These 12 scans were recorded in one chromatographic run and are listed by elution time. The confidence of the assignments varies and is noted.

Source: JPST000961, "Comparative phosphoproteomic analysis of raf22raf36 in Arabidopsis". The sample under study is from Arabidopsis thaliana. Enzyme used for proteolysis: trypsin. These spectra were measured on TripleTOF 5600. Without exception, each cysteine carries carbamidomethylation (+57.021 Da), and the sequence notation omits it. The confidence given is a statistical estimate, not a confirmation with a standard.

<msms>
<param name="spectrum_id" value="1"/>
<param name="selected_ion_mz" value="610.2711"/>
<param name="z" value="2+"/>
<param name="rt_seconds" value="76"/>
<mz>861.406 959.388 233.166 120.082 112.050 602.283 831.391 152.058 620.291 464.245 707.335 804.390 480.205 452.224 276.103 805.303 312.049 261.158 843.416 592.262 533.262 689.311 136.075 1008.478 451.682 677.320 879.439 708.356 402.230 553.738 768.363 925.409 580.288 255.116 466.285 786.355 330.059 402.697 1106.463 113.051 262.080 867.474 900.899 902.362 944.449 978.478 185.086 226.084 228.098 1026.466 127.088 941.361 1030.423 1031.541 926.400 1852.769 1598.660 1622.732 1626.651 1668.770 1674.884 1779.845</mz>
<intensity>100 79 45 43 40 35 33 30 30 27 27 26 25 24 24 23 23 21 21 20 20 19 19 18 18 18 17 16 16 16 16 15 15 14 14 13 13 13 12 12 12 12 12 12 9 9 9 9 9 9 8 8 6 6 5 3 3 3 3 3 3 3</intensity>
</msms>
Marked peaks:
ion	m/z
F immonium	120.082
a2	233.166
b2	261.158
y8-H3PO4++	402.697
y8++	451.682
y4	464.245
y5-H3PO4	533.262
y10++	553.738
y6-H3PO4	620.291
y7-H3PO4	707.335
y8-H3PO4	804.390
y7	805.303
y9-H3PO4	861.406
y8	902.362
y9-H2O	941.361
y9	959.388
y10-H3PO4	1008.478
y10	1106.463
Interpretation: IFGPSSS[Phospho]TTSR (fairly high, 85%); or IFGPSS[Phospho]STTSR (very low, 5%)
Too few site-determining ions to place the modification firmly.
PTMs: phosphorylation on S7 | Theoretical neutral mass: 1218.5282 Da | Cleavages seen: 5 of 10

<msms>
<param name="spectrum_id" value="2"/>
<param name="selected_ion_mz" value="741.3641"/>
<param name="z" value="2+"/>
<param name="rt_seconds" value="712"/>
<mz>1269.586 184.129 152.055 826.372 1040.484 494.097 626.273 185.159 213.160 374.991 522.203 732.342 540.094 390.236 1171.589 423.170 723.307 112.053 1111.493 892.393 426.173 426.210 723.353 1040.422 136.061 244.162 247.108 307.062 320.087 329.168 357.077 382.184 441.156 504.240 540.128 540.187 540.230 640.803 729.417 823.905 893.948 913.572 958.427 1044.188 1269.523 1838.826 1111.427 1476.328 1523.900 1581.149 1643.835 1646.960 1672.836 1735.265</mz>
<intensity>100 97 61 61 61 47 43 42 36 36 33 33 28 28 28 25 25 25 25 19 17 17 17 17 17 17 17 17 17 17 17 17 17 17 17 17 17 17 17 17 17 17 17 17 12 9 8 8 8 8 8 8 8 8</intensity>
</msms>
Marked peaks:
ion	m/z
b2	213.160
y2	244.162
y4-NH3	522.203
y12-H2O++	626.273
y7	826.372
y9	1040.484
y10	1111.493
y12-H3PO4	1171.589
y12	1269.586
Interpretation: IVGTADVTVSQS[Phospho]PK (medium, 65%); or IVGTADVTVS[Phospho]QSPK (very low, 20%); or something else (very low, 15%)
Too few site-determining ions to place the modification firmly.

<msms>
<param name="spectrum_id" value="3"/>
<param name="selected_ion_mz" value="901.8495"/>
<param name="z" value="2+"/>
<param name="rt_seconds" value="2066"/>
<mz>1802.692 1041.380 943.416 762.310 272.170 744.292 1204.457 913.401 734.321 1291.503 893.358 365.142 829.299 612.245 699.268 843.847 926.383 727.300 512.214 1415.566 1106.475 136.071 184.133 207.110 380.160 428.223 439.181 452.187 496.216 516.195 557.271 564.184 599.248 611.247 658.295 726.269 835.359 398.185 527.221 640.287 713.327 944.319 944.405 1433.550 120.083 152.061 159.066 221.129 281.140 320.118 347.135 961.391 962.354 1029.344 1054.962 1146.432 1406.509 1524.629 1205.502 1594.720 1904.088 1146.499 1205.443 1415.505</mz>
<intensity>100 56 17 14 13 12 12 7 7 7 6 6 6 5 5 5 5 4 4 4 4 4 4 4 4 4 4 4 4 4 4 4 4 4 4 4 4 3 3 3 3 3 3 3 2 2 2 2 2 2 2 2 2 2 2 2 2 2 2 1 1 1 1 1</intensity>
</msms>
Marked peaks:
ion	m/z
F immonium	120.083
a2	207.110
y2	272.170
b3-H2O	380.160
y4-H3PO4	428.223
b4	512.214
int PDSTD	516.195
b5	599.248
b6-H2O	744.292
b6	762.310
y7	829.299
y9-H3PO4	943.416
y8	944.319
y9	1041.380
y10-H3PO4	1106.475
y10	1204.457
y11	1291.503
b13-H3PO4	1433.550
parent	1802.692
Interpretation: FSYNSYPDSTDSS[Phospho]PR (fairly high, 85%); or FSYNSYPDSTDS[Phospho]SPR (very low, 10%)
Too few site-determining ions to place the modification firmly.
PTMs: phosphorylation on S13 | Theoretical neutral mass: 1801.6832 Da | Cleavages seen: 6 of 14

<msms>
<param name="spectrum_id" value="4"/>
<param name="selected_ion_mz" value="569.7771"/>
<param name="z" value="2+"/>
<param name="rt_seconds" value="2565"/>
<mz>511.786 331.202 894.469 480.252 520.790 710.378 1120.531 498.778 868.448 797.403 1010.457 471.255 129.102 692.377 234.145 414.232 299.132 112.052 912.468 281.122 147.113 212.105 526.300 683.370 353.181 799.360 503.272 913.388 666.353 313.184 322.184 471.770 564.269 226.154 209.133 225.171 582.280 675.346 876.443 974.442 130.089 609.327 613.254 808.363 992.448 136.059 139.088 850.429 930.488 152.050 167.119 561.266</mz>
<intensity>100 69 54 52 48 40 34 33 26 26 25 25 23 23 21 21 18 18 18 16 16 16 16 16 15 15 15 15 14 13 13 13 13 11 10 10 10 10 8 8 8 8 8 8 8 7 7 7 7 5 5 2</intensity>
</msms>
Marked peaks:
ion	m/z
y1-H2O	129.102
y1	147.113
int PN	212.105
b2	226.154
y2	234.145
int PNS-H2O	281.122
int PNS	299.132
y3-H2O	313.184
b3-H2O	322.184
y3	331.202
y4-H3PO4	414.232
parent-H3PO4++	520.790
b5	526.300
parent-NH3++	561.266
b6-H2O	609.327
y5	613.254
b7-H3PO4	710.378
y7	799.360
b7	808.363
b9-H3PO4	894.469
y9-H3PO4	912.468
y8	913.388
b9-H2O	974.442
b9	992.448
y9	1010.457
Interpretation: KPNSVTT[Phospho]PSK (fairly high, 90%); or KPNSVT[Phospho]TPSK (very low, 5%)
Too few site-determining ions to place the modification firmly.
PTMs: phosphorylation on T7 | Theoretical neutral mass: 1137.5431 Da | Cleavages seen: 7 of 9

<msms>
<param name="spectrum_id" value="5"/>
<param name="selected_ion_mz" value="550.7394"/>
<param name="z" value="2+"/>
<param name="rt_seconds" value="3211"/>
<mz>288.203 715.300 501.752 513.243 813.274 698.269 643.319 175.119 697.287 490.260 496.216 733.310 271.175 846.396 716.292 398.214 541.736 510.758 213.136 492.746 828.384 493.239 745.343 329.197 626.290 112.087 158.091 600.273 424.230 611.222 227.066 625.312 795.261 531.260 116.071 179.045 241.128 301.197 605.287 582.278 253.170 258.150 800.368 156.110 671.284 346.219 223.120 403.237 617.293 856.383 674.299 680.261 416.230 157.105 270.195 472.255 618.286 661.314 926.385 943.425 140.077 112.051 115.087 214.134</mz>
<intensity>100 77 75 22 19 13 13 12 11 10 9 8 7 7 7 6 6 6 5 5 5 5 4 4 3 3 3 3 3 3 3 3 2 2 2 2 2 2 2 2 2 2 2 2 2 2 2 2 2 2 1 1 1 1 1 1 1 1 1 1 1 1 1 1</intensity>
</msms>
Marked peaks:
ion	m/z
R-NH3 immonium	112.087
y1-NH3	158.091
y1	175.119
b2-NH3	241.128
y2-H2O	270.195
y2-NH3	271.175
y2	288.203
a3	301.197
b3	329.197
b4-H3PO4	398.214
y3	403.237
y4-H2O	472.255
y4	490.260
parent-H3PO4++	501.752
b5-H3PO4	513.243
parent-H2O++	541.736
b6-H3PO4	600.273
y5	605.287
b5	611.222
y6-H3PO4	674.299
b7-H3PO4	715.300
y7-H3PO4	745.343
b7-H2O	795.261
b7	813.274
b8-H3PO4	828.384
y8-H3PO4	846.396
Interpretation: RTAS[Phospho]DSDLR (high, 99%)
PTMs: phosphorylation on S4 | Theoretical neutral mass: 1099.4659 Da | Cleavages seen: 6 of 8 | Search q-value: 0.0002

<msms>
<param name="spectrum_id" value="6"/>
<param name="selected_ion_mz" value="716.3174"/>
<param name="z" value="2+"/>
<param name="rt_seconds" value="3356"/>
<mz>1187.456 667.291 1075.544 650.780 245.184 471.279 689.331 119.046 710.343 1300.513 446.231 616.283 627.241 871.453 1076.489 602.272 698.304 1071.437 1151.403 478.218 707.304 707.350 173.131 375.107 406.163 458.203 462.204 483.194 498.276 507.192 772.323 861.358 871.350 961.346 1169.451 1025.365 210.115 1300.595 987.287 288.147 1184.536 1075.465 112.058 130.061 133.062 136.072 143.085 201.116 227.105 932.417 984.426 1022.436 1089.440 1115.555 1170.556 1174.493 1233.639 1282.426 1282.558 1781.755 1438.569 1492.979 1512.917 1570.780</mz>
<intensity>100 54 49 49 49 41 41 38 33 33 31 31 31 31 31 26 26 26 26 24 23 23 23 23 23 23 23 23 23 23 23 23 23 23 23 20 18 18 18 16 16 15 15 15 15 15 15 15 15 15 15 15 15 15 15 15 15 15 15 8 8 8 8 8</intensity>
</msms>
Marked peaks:
ion	m/z
a2	173.131
y2	245.184
b5	446.231
y4	471.279
b7-H2O	602.272
parent-H2O++	707.304
b10	961.346
b12-H2O	1169.451
b12	1187.456
b13	1300.513
Interpretation: TVSGTSSSSS[Phospho]PELI (very low, 25%); or TVSGTS[Phospho]SSSSPELI (very low, 20%); or TVSGTSSSS[Phospho]SPELI (very low, 15%); or TVSGTSS[Phospho]SSSPELI (very low, 10%); or something else (very low, 30%)
Too few site-determining ions to place the modification firmly.

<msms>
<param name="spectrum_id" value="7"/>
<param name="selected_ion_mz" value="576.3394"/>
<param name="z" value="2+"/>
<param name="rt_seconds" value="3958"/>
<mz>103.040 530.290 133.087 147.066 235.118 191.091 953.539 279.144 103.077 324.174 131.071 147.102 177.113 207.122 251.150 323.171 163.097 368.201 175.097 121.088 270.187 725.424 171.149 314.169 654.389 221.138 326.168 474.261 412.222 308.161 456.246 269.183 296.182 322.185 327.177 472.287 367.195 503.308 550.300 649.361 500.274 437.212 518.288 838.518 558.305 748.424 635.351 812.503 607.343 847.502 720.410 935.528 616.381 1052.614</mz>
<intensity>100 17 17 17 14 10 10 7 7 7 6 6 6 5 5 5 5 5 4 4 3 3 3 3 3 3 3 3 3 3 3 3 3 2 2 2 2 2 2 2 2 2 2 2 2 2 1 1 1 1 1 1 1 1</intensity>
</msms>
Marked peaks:
ion	m/z
a2	171.149
b3	314.169
y10-NH3++	518.288
b6	635.351
y6	654.389
y7	725.424
b7	748.424
y8	838.518
b8	847.502
y9-H2O	935.528
y9	953.539
y10	1052.614
Interpretation: VVDLAHLVASK (fairly high, 90%)
PTMs: none | Theoretical neutral mass: 1150.6710 Da | Cleavages seen: 8 of 10 | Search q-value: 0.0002

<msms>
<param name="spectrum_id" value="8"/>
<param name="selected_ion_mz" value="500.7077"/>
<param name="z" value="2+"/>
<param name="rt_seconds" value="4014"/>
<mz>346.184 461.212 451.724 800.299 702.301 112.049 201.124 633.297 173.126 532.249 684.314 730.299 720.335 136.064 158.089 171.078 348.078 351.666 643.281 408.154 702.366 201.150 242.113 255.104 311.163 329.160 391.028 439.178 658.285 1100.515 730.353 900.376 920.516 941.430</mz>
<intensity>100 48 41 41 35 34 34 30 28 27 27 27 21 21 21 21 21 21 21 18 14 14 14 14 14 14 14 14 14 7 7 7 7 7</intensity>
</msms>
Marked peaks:
ion	m/z
b2	201.124
y3-NH3	329.160
y3	346.184
y7-H3PO4++	351.666
parent-H3PO4++	451.724
y4	461.212
y5	532.249
y6	633.297
y7	800.299
Interpretation: SLS[Phospho]TADGNR (fairly high, 95%)
PTMs: phosphorylation on S3 | Theoretical neutral mass: 999.4023 Da | Cleavages seen: 5 of 8 | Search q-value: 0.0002

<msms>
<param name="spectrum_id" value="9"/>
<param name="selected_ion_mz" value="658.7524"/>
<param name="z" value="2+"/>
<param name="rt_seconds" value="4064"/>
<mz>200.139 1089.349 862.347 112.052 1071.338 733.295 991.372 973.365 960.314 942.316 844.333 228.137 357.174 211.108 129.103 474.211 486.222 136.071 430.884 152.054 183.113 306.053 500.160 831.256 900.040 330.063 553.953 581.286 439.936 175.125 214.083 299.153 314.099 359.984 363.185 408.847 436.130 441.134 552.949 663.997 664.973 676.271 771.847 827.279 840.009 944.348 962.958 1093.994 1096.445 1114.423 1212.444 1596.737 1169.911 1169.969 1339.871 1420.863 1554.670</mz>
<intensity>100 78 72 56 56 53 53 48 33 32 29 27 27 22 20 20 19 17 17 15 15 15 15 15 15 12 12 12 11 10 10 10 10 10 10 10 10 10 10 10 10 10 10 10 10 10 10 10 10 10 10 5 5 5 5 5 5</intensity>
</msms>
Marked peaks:
ion	m/z
a2	200.139
b2-NH3	211.108
b2	228.137
b3	357.174
y3	363.185
y4-H2O	474.211
b4	486.222
y6-H3PO4	676.271
y7-H3PO4	733.295
y7	831.256
y8-H3PO4	862.347
y8-H2O	942.316
y8	960.314
y9-H3PO4	991.372
y9-H2O	1071.338
y9	1089.349
Interpretation: NLEEGS[Phospho]DESEK (fairly high, 85%); or something else (very low, 15%)
PTMs: phosphorylation on S6 | Theoretical neutral mass: 1315.4817 Da | Cleavages seen: 4 of 10 | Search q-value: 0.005

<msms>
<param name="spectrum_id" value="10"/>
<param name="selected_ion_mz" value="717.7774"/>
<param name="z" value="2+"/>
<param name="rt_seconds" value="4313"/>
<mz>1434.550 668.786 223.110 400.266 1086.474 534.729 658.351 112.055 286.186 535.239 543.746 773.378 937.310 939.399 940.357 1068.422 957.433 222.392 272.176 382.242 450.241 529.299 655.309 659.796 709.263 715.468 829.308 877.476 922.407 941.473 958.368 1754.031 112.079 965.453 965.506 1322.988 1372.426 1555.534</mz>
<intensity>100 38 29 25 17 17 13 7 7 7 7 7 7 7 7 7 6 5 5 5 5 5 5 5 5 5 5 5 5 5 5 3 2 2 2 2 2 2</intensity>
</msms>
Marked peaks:
ion	m/z
a2	223.110
y2-NH3	286.186
y3	400.266
y4	529.299
y9-H3PO4++	543.746
y5	658.351
parent-H3PO4++	668.786
parent-NH3++	709.263
y6	773.378
b8-H3PO4	937.310
y8-H3PO4	957.433
y9-H3PO4	1086.474
parent	1434.550
Interpretation: SYES[Phospho]DDEEPRK (fairly high, 95%)
PTMs: phosphorylation on S4 | Theoretical neutral mass: 1433.5348 Da | Cleavages seen: 4 of 10

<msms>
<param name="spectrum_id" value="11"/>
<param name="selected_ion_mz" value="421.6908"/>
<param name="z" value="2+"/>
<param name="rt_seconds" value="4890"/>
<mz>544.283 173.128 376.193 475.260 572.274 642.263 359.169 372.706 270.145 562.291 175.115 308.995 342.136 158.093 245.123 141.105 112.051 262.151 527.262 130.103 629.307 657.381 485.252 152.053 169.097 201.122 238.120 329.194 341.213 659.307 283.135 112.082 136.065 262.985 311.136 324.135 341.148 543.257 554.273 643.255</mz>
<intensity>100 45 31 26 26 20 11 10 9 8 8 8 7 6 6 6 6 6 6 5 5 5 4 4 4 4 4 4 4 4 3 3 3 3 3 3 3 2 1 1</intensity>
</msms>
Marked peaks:
ion	m/z
y1-NH3	158.093
a2	173.128
b2	201.122
y2-NH3	245.123
y2	262.151
b3-H3PO4	270.145
y6-H3PO4++	329.194
y3-NH3	359.169
parent-H3PO4++	372.706
y3	376.193
y4	475.260
y5-H3PO4	544.283
y5	642.263
Interpretation: SLS[Phospho]VNSR (high, 99%)
PTMs: phosphorylation on S3 | Theoretical neutral mass: 841.3695 Da | Cleavages seen: 4 of 6 | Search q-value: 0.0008

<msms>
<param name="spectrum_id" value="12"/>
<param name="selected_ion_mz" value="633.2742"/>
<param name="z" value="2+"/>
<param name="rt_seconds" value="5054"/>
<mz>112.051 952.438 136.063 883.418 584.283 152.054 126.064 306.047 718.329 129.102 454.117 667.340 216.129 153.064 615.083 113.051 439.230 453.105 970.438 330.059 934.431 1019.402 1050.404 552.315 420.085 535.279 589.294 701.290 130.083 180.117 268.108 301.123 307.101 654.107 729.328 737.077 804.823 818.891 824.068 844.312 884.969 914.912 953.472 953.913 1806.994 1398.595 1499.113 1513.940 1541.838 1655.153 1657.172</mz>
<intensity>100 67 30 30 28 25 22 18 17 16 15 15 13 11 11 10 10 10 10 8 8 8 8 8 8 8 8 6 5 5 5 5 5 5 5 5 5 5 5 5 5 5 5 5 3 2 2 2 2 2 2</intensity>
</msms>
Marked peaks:
ion	m/z
y3	439.230
y4-NH3	535.279
y4	552.315
parent-H3PO4++	584.283
y5	667.340
y7	883.418
y8-H3PO4	952.438
y8	1050.404
Interpretation: SKS[Phospho]SEDIYTR (fairly high, 95%)
PTMs: phosphorylation on S3 | Theoretical neutral mass: 1264.5337 Da | Cleavages seen: 5 of 9